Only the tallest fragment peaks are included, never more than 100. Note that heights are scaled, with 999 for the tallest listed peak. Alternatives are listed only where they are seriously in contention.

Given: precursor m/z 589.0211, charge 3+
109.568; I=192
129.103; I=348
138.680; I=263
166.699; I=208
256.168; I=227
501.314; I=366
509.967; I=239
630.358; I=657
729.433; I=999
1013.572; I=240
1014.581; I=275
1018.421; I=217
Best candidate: AALVGLGGLGGGIVENLVR (0.90)
Mods: none; Formula: C78H137N23O23; Monoisotopic mass: 1764.0258 Da; Mass error: +8.9 ppm; Explained intensity: 65%; Cleavages seen: 5 of 18; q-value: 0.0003
Annotated peaks: 501.314 (y_4), 630.358 (y_5), 729.433 (y_6), 1013.572 (y_10), 256.168 (b_3), 1014.581 (y_10 13C)

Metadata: Experimental condition: material: cells; genotype: wild type; treatment: electron donor: ethanol; dose: 20 mM; medium: sulfate basal medium with cobalt and vitamin B12; time: mid-exponential phase. The digestion used trypsin. Mass spectrometer Orbitrap Exploris 480, fragmentation HCD.